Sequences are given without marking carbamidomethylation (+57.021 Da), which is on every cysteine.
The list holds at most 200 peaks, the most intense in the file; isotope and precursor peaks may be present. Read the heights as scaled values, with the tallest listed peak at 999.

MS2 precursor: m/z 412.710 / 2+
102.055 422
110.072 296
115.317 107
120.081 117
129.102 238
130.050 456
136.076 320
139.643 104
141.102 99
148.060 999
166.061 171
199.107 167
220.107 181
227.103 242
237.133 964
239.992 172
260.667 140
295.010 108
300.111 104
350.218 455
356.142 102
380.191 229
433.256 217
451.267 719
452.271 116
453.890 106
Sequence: VHITEEP, probability 0.85 / something else, probability 0.15
Calculated mass: 823.4076 Da
Matched intensity: 48%
Backbone bonds with an ion: 3 of 6
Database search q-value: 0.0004
Observed mass: 823.405 Da
Explained peaks: 102.055 imm. E | 110.072 imm. H | 227.103 y2-H2O | 237.133 b2 | 350.218 b3 | 356.142 y3-H2O | 433.256 b4-H2O | 451.267 b4 | 452.271 b4 M+1

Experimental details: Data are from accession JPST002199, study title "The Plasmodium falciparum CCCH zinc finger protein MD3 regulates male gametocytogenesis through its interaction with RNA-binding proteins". The proteins underwent trypsin digestion. Peptides were fragmented with HCD.